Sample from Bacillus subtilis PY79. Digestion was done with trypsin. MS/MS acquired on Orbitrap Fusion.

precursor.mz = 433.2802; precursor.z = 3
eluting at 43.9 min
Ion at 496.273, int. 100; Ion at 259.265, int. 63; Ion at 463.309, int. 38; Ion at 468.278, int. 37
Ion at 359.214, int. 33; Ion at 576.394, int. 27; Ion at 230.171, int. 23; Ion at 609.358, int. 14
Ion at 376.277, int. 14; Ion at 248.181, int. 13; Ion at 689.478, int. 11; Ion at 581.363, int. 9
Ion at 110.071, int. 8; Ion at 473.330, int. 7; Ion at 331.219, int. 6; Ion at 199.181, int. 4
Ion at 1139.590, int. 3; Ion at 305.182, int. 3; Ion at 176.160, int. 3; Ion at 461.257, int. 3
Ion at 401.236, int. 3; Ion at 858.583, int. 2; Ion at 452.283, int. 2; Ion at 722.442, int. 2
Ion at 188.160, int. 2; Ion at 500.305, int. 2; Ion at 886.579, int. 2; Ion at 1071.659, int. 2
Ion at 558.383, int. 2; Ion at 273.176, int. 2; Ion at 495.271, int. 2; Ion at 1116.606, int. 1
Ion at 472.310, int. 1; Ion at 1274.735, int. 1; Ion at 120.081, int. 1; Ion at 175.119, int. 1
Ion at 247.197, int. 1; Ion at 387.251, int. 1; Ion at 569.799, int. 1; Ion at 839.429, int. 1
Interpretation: (tmt)-EHILLSK(tmt) (very strong)
Bonds covered: 6 of 6 | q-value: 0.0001 | Protein: Elongation factor Tu (tuf, P33166) | Taxon: Bacillus subtilis
Interpreted peaks: 496.273 -> b2; 463.309 -> y2; 468.278 -> a2; 359.214 -> b1; 576.394 -> y3; 230.171 -> cleaved tag; 609.358 -> b3; 376.277 -> y1; 689.478 -> y4; 581.363 -> a3; 110.071 -> imm. H; 331.219 -> a1; 305.182 -> b3++; 722.442 -> b4; 558.383 -> y3-H2O